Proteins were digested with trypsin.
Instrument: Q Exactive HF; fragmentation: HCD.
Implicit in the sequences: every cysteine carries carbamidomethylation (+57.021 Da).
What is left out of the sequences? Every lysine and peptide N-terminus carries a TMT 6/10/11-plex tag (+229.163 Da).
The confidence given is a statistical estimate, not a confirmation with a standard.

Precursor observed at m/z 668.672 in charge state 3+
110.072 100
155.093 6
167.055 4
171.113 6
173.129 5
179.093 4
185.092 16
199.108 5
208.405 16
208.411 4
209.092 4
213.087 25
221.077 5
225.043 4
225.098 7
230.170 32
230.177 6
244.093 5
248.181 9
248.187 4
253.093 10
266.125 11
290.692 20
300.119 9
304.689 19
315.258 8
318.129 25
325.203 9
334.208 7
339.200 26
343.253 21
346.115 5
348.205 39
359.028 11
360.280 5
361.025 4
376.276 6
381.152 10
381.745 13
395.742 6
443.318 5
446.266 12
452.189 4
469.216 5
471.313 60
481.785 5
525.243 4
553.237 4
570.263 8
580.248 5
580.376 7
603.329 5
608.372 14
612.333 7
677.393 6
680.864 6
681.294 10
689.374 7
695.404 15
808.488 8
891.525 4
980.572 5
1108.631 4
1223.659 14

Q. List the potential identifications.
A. IQHSITAQDHQPTPDS (prob. 0.99)

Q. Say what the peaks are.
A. 110.072 -> Imm-H | 171.113 -> internal PT-CO | 185.092 -> internal PD-CO | 199.108 -> internal PT | 213.087 -> internal PD | 221.077 -> y_2 | 225.098 -> internal HS | 230.170 -> whole tag | 244.093 -> internal QD | 253.093 -> internal DH | 266.125 -> internal QH | 300.119 -> y_3-H2O | 304.689 -> b_3^2 | 315.258 -> a_1 | 318.129 -> y_3 | 339.200 -> b_4-H2O^2 | 343.253 -> b_1 | 348.205 -> b_4^2 | 381.152 -> internal QDH | 395.742 -> b_5-H2O^2 | 443.318 -> a_2 | 446.266 -> b_6-H2O^2 | 452.189 -> internal AQDH | 471.313 -> b_2 | 481.785 -> b_7-H2O^2 | 580.376 -> a_3 | 603.329 -> b_9-H2O^2 | 608.372 -> b_3 | 612.333 -> b_9^2 | 677.393 -> b_4-H2O | 680.864 -> b_10^2 | 695.404 -> b_4 | 808.488 -> b_5 | 891.525 -> b_6-H2O | 980.572 -> b_7 | 1108.631 -> b_8 | 1223.659 -> b_9

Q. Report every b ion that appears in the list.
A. b1, b2, b3, b4, b5, b7, b8, b9 and b10.

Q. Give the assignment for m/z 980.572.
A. Ion: b_7. m/z: 980.572. Corresponds to the first 7 residues (IQHSITA), charge 1+.

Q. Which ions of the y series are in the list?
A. y2 and y3.

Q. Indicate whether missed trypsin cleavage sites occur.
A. No missed cleavages.